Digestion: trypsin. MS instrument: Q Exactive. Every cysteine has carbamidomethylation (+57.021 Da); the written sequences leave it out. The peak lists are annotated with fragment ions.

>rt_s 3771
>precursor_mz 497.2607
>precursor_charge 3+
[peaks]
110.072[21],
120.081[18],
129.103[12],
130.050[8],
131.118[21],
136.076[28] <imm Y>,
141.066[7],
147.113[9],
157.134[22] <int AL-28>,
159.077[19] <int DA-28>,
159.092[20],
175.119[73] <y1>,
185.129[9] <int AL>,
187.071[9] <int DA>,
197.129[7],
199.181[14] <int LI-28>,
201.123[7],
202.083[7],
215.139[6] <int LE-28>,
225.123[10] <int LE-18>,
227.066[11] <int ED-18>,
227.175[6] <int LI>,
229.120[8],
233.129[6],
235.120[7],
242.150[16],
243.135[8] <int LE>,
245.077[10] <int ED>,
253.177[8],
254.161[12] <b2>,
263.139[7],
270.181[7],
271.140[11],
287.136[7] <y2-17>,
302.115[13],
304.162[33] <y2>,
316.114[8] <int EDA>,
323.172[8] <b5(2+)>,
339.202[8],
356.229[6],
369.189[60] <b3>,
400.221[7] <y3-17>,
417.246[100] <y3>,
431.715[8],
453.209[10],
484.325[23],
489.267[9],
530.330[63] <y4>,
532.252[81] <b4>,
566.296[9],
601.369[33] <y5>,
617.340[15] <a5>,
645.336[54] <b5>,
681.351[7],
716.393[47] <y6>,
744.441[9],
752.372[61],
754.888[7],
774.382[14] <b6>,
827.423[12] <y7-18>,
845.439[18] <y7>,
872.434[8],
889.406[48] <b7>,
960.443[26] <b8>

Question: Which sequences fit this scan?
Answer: RPDYLEDALIER (firm)

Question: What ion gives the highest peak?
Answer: The ion y3 accounts for m/z 417.246: the last 3 residues (IER), charge 1+.